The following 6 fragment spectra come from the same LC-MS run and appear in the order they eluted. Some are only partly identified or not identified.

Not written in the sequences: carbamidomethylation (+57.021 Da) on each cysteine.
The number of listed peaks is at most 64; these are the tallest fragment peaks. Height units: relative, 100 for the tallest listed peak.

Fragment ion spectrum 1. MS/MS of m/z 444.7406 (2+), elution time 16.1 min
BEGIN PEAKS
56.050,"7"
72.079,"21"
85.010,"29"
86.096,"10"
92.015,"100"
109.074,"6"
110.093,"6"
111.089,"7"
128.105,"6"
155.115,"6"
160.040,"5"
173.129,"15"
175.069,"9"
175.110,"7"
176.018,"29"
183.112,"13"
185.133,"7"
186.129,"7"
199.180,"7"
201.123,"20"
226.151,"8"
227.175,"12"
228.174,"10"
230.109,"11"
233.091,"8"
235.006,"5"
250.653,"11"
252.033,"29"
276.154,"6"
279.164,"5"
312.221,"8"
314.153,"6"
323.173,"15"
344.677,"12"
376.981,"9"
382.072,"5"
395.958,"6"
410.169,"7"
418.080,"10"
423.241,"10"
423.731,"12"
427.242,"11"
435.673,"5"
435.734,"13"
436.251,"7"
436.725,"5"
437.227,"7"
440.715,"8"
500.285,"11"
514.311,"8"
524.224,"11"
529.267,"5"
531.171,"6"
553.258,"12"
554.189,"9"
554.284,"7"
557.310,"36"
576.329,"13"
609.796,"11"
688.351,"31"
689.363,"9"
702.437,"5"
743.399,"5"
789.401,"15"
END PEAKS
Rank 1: VTMGPK(carb)GR (0.85) or anything else (0.15)
Molecular formula: C36H65N13O11S | Theoretical neutral mass: 887.4647 Da | Error: +2.2 ppm | Bond coverage: 4 of 7
Ion assignments:
BEGIN PEAKS
56.050,"7" [n/a]
72.079,"21" [immonium V]
85.010,"29" [n/a]
86.096,"10" [n/a]
92.015,"100" [n/a]
109.074,"6" [n/a]
110.093,"6" [n/a]
111.089,"7" [n/a]
128.105,"6" [n/a]
155.115,"6" [n/a]
160.040,"5" [n/a]
173.129,"15" [a2]
175.069,"9" [n/a]
175.110,"7" [n/a]
176.018,"29" [n/a]
183.112,"13" [b2-H2O]
185.133,"7" [n/a]
186.129,"7" [n/a]
199.180,"7" [n/a]
201.123,"20" [b2]
226.151,"8" [n/a]
227.175,"12" [n/a]
228.174,"10" [n/a]
230.109,"11" [n/a]
233.091,"8" [n/a]
235.006,"5" [n/a]
250.653,"11" [y4++]
252.033,"29" [n/a]
276.154,"6" [n/a]
279.164,"5" [y5++]
312.221,"8" [n/a]
314.153,"6" [b3-H2O]
323.173,"15" [n/a]
344.677,"12" [y6++]
376.981,"9" [n/a]
382.072,"5" [n/a]
395.958,"6" [n/a]
410.169,"7" [n/a]
418.080,"10" [n/a]
423.241,"10" [n/a]
423.731,"12" [n/a]
427.242,"11" [n/a]
435.673,"5" [n/a]
435.734,"13" [prec-H2O++]
436.251,"7" [n/a]
436.725,"5" [n/a]
437.227,"7" [n/a]
440.715,"8" [n/a]
500.285,"11" [y4]
514.311,"8" [n/a]
524.224,"11" [n/a]
529.267,"5" [n/a]
531.171,"6" [n/a]
553.258,"12" [n/a]
554.189,"9" [n/a]
554.284,"7" [n/a]
557.310,"36" [y5]
576.329,"13" [n/a]
609.796,"11" [n/a]
688.351,"31" [y6]
689.363,"9" [n/a]
702.437,"5" [n/a]
743.399,"5" [n/a]
789.401,"15" [y7]
END PEAKS

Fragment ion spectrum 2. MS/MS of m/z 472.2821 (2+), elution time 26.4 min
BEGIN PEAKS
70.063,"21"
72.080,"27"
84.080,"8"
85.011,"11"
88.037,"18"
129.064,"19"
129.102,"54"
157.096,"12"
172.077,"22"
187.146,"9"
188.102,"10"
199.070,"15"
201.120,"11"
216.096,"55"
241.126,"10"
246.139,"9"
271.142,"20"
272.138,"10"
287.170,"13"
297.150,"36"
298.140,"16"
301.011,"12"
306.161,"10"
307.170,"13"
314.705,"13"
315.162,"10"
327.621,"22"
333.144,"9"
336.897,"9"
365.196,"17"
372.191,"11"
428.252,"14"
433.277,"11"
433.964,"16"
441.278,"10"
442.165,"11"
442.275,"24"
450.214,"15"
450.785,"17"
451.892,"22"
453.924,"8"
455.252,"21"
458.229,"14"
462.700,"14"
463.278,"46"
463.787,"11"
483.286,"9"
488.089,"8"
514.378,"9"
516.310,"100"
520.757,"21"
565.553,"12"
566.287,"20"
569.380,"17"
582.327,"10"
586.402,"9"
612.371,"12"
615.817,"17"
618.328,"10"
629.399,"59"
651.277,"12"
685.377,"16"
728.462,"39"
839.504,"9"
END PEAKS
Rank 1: NTVIPTK(carb)K (0.25) or anything else (0.75)
Ion assignments:
BEGIN PEAKS
70.063,"21" [immonium P]
72.080,"27" [immonium V]
84.080,"8" [immonium K-NH3]
85.011,"11" [n/a]
88.037,"18" [n/a]
129.064,"19" [n/a]
129.102,"54" [y1-H2O]
157.096,"12" [n/a]
172.077,"22" [n/a]
187.146,"9" [n/a]
188.102,"10" [a2]
199.070,"15" [b2-NH3]
201.120,"11" [int. TV]
216.096,"55" [b2]
241.126,"10" [n/a]
246.139,"9" [n/a]
271.142,"20" [n/a]
272.138,"10" [n/a]
287.170,"13" [a3]
297.150,"36" [b3-H2O]
298.140,"16" [b3-NH3]
301.011,"12" [n/a]
306.161,"10" [n/a]
307.170,"13" [n/a]
314.705,"13" [n/a]
315.162,"10" [b3]
327.621,"22" [n/a]
333.144,"9" [n/a]
336.897,"9" [n/a]
365.196,"17" [n/a]
372.191,"11" [n/a]
428.252,"14" [b4]
433.277,"11" [n/a]
433.964,"16" [n/a]
441.278,"10" [n/a]
442.165,"11" [n/a]
442.275,"24" [n/a]
450.214,"15" [n/a]
450.785,"17" [n/a]
451.892,"22" [n/a]
453.924,"8" [n/a]
455.252,"21" [n/a]
458.229,"14" [n/a]
462.700,"14" [n/a]
463.278,"46" [prec-H2O++]
463.787,"11" [n/a]
483.286,"9" [int. IPTK(carb)]
488.089,"8" [n/a]
514.378,"9" [n/a]
516.310,"100" [y4]
520.757,"21" [n/a]
565.553,"12" [n/a]
566.287,"20" [n/a]
569.380,"17" [n/a]
582.327,"10" [n/a]
586.402,"9" [n/a]
612.371,"12" [y5-NH3]
615.817,"17" [n/a]
618.328,"10" [n/a]
629.399,"59" [y5]
651.277,"12" [n/a]
685.377,"16" [n/a]
728.462,"39" [y6]
839.504,"9" [n/a]
END PEAKS

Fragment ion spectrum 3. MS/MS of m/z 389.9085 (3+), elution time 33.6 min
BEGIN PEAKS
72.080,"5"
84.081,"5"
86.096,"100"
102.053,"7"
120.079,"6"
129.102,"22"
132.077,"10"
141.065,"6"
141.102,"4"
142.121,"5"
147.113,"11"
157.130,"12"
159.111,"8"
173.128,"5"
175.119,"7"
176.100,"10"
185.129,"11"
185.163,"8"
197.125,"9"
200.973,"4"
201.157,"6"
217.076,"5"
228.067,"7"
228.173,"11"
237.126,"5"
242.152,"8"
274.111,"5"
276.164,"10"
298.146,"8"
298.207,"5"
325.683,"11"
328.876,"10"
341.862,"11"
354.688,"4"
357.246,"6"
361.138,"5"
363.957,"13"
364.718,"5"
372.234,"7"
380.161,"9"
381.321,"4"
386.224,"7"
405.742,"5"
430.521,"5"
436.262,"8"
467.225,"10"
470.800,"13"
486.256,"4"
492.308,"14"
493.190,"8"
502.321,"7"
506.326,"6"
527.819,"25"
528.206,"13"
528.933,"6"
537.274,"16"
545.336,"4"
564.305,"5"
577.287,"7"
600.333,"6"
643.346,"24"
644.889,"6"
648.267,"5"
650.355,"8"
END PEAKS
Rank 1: IALVKPEK(carb)AR (0.80) or anything else (0.20)
Ion assignments:
BEGIN PEAKS
72.080,"5" [immonium V]
84.081,"5" [immonium K-NH3]
86.096,"100" [immonium L/I]
102.053,"7" [immonium E]
120.079,"6" [n/a]
129.102,"22" [n/a]
132.077,"10" [n/a]
141.065,"6" [n/a]
141.102,"4" [n/a]
142.121,"5" [n/a]
147.113,"11" [n/a]
157.130,"12" [a2]
159.111,"8" [n/a]
173.128,"5" [n/a]
175.119,"7" [y1]
176.100,"10" [n/a]
185.129,"11" [b2]
185.163,"8" [n/a]
197.125,"9" [n/a]
200.973,"4" [n/a]
201.157,"6" [n/a]
217.076,"5" [n/a]
228.067,"7" [n/a]
228.173,"11" [n/a]
237.126,"5" [n/a]
242.152,"8" [n/a]
274.111,"5" [n/a]
276.164,"10" [n/a]
298.146,"8" [n/a]
298.207,"5" [b3]
325.683,"11" [n/a]
328.876,"10" [n/a]
341.862,"11" [n/a]
354.688,"4" [n/a]
357.246,"6" [n/a]
361.138,"5" [n/a]
363.957,"13" [n/a]
364.718,"5" [n/a]
372.234,"7" [n/a]
380.161,"9" [n/a]
381.321,"4" [n/a]
386.224,"7" [y6++]
405.742,"5" [n/a]
430.521,"5" [n/a]
436.262,"8" [n/a]
467.225,"10" [n/a]
470.800,"13" [n/a]
486.256,"4" [n/a]
492.308,"14" [y8++]
493.190,"8" [n/a]
502.321,"7" [n/a]
506.326,"6" [n/a]
527.819,"25" [y9++]
528.206,"13" [n/a]
528.933,"6" [n/a]
537.274,"16" [n/a]
545.336,"4" [n/a]
564.305,"5" [n/a]
577.287,"7" [n/a]
600.333,"6" [n/a]
643.346,"24" [y5]
644.889,"6" [n/a]
648.267,"5" [n/a]
650.355,"8" [n/a]
END PEAKS

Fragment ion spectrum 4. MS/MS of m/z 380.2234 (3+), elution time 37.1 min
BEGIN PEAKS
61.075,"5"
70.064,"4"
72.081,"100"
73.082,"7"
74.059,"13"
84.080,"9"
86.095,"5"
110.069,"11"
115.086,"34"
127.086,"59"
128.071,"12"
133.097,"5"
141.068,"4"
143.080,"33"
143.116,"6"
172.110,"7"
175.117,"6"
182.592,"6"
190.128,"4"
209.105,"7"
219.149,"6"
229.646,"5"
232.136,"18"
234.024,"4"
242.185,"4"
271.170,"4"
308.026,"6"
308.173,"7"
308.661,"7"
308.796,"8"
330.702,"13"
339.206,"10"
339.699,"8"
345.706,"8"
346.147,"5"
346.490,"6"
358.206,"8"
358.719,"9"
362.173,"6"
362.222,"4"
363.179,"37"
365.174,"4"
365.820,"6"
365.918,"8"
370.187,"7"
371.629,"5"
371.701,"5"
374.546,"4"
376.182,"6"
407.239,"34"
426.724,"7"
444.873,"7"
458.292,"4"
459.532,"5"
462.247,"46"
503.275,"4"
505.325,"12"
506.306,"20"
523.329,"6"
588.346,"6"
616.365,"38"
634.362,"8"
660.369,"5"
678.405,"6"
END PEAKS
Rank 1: HAVVVK(carb)VMGR (0.90)
Molecular formula: C49H87N17O12S | Theoretical neutral mass: 1137.6441 Da | Error: +3.8 ppm | Bond coverage: 7 of 9
Ion assignments:
BEGIN PEAKS
61.075,"5" [n/a]
70.064,"4" [n/a]
72.081,"100" [immonium V]
73.082,"7" [n/a]
74.059,"13" [n/a]
84.080,"9" [n/a]
86.095,"5" [n/a]
110.069,"11" [immonium H]
115.086,"34" [n/a]
127.086,"59" [n/a]
128.071,"12" [n/a]
133.097,"5" [n/a]
141.068,"4" [n/a]
143.080,"33" [n/a]
143.116,"6" [n/a]
172.110,"7" [n/a]
175.117,"6" [y1]
182.592,"6" [n/a]
190.128,"4" [n/a]
209.105,"7" [b2]
219.149,"6" [n/a]
229.646,"5" [n/a]
232.136,"18" [n/a]
234.024,"4" [n/a]
242.185,"4" [n/a]
271.170,"4" [n/a]
308.026,"6" [n/a]
308.173,"7" [b3]
308.661,"7" [y5-NH3++]
308.796,"8" [n/a]
330.702,"13" [n/a]
339.206,"10" [b6++]
339.699,"8" [n/a]
345.706,"8" [n/a]
346.147,"5" [n/a]
346.490,"6" [n/a]
358.206,"8" [n/a]
358.719,"9" [n/a]
362.173,"6" [n/a]
362.222,"4" [n/a]
363.179,"37" [y3]
365.174,"4" [n/a]
365.820,"6" [n/a]
365.918,"8" [n/a]
370.187,"7" [n/a]
371.629,"5" [n/a]
371.701,"5" [n/a]
374.546,"4" [prec-NH3+++]
376.182,"6" [n/a]
407.239,"34" [b4]
426.724,"7" [n/a]
444.873,"7" [n/a]
458.292,"4" [n/a]
459.532,"5" [n/a]
462.247,"46" [y4]
503.275,"4" [n/a]
505.325,"12" [n/a]
506.306,"20" [b5]
523.329,"6" [n/a]
588.346,"6" [n/a]
616.365,"38" [n/a]
634.362,"8" [n/a]
660.369,"5" [n/a]
678.405,"6" [n/a]
END PEAKS

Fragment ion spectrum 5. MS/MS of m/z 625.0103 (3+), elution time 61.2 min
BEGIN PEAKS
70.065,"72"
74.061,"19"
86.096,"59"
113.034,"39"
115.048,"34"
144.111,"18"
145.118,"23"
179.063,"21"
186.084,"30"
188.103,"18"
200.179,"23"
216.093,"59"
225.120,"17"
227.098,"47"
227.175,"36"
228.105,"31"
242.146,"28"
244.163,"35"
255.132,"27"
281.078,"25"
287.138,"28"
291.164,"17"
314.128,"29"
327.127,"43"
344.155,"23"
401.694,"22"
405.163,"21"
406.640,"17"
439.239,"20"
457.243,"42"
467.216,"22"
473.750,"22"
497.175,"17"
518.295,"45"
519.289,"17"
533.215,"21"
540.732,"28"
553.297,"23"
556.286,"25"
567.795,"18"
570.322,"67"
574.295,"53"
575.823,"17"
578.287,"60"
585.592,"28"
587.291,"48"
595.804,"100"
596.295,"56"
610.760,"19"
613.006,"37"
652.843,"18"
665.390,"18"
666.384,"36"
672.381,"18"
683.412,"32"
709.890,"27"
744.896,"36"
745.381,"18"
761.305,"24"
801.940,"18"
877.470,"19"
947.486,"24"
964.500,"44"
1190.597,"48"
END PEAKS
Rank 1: TNAGILLPESSTK(carb)LNSGK (0.85) or anything else (0.15)
Molecular formula: C79H137N23O29 | Theoretical neutral mass: 1871.9953 Da | Error: +7.4 ppm | Bond coverage: 10 of 17 | Protein match: Protein groES (L484_010016, W9QG08)
Ion assignments:
BEGIN PEAKS
70.065,"72" [immonium P]
74.061,"19" [y1++]
86.096,"59" [immonium L/I]
113.034,"39" [n/a]
115.048,"34" [n/a]
144.111,"18" [n/a]
145.118,"23" [n/a]
179.063,"21" [n/a]
186.084,"30" [n/a]
188.103,"18" [a2]
200.179,"23" [n/a]
216.093,"59" [n/a]
225.120,"17" [n/a]
227.098,"47" [n/a]
227.175,"36" [int. IL]
228.105,"31" [n/a]
242.146,"28" [n/a]
244.163,"35" [n/a]
255.132,"27" [n/a]
281.078,"25" [n/a]
287.138,"28" [b3]
291.164,"17" [y3]
314.128,"29" [n/a]
327.127,"43" [b4-NH3]
344.155,"23" [b4]
401.694,"22" [n/a]
405.163,"21" [int. ESST]
406.640,"17" [n/a]
439.239,"20" [y8++]
457.243,"42" [b5]
467.216,"22" [n/a]
473.750,"22" [y9-H2O++]
497.175,"17" [n/a]
518.295,"45" [y5]
519.289,"17" [n/a]
533.215,"21" [n/a]
540.732,"28" [n/a]
553.297,"23" [b6-NH3]
556.286,"25" [n/a]
567.795,"18" [n/a]
570.322,"67" [b6]
574.295,"53" [n/a]
575.823,"17" [n/a]
578.287,"60" [n/a]
585.592,"28" [n/a]
587.291,"48" [y11-NH3++]
595.804,"100" [y11++]
596.295,"56" [n/a]
610.760,"19" [n/a]
613.006,"37" [n/a]
652.843,"18" [n/a]
665.390,"18" [b7-H2O]
666.384,"36" [b7-NH3]
672.381,"18" [n/a]
683.412,"32" [b7]
709.890,"27" [n/a]
744.896,"36" [n/a]
745.381,"18" [n/a]
761.305,"24" [n/a]
801.940,"18" [n/a]
877.470,"19" [y8]
947.486,"24" [y9-NH3]
964.500,"44" [y9]
1190.597,"48" [y11]
END PEAKS

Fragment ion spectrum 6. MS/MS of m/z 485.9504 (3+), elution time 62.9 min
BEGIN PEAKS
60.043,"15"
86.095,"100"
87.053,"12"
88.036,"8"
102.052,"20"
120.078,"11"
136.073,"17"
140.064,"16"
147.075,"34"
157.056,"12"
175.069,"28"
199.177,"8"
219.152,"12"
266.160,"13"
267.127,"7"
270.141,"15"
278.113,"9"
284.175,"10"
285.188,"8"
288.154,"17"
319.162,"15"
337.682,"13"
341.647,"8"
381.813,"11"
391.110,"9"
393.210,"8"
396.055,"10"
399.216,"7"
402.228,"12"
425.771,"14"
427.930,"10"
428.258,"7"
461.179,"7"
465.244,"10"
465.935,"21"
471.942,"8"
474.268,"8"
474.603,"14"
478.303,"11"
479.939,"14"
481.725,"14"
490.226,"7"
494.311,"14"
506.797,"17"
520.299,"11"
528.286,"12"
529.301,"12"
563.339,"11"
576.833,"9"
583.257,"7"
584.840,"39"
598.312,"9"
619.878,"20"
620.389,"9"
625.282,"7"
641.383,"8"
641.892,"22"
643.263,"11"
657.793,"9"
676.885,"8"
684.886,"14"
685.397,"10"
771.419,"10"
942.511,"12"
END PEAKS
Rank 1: SSLLIK(carb)YNPIHK (0.85) or anything else (0.15)
Molecular formula: C67H110N18O18 | Theoretical neutral mass: 1454.8245 Da | Error: +3.3 ppm | Bond coverage: 6 of 11
Ion assignments:
BEGIN PEAKS
60.043,"15" [immonium S]
86.095,"100" [immonium L/I]
87.053,"12" [n/a]
88.036,"8" [n/a]
102.052,"20" [n/a]
120.078,"11" [n/a]
136.073,"17" [n/a]
140.064,"16" [n/a]
147.075,"34" [a2]
157.056,"12" [n/a]
175.069,"28" [b2]
199.177,"8" [n/a]
219.152,"12" [n/a]
266.160,"13" [y2-H2O]
267.127,"7" [n/a]
270.141,"15" [b3-H2O]
278.113,"9" [n/a]
284.175,"10" [y2]
285.188,"8" [n/a]
288.154,"17" [b3]
319.162,"15" [n/a]
337.682,"13" [n/a]
341.647,"8" [n/a]
381.813,"11" [n/a]
391.110,"9" [n/a]
393.210,"8" [n/a]
396.055,"10" [n/a]
399.216,"7" [n/a]
402.228,"12" [n/a]
425.771,"14" [n/a]
427.930,"10" [n/a]
428.258,"7" [n/a]
461.179,"7" [n/a]
465.244,"10" [n/a]
465.935,"21" [n/a]
471.942,"8" [n/a]
474.268,"8" [n/a]
474.603,"14" [n/a]
478.303,"11" [n/a]
479.939,"14" [prec-H2O+++]
481.725,"14" [n/a]
490.226,"7" [n/a]
494.311,"14" [y4]
506.797,"17" [n/a]
520.299,"11" [n/a]
528.286,"12" [n/a]
529.301,"12" [n/a]
563.339,"11" [n/a]
576.833,"9" [n/a]
583.257,"7" [n/a]
584.840,"39" [y9++]
598.312,"9" [n/a]
619.878,"20" [n/a]
620.389,"9" [n/a]
625.282,"7" [n/a]
641.383,"8" [y10++]
641.892,"22" [n/a]
643.263,"11" [n/a]
657.793,"9" [n/a]
676.885,"8" [n/a]
684.886,"14" [n/a]
685.397,"10" [n/a]
771.419,"10" [y6]
942.511,"12" [y7]
END PEAKS

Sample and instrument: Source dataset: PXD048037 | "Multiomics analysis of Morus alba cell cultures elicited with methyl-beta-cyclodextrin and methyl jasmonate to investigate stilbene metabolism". The sample comes from Morus alba. Morus alba cell suspension cultures were elicited with methyl-beta-cyclodextrin plus methyl jasmonate to study stilbene biosynthesis. Elicited and control cultures were sampled over a time course, and label-free proteomics was run at 24, 48 and 72 hours alongside RNA-seq used to reannotate the genome. Conditions of this sample: material: suspension culture cells; extract: total protein, phenol extraction, tryptic digest. Digest: trypsin. MS instrument: 6550 iFunnel Q-TOF LC/MS | fragmentation: CID.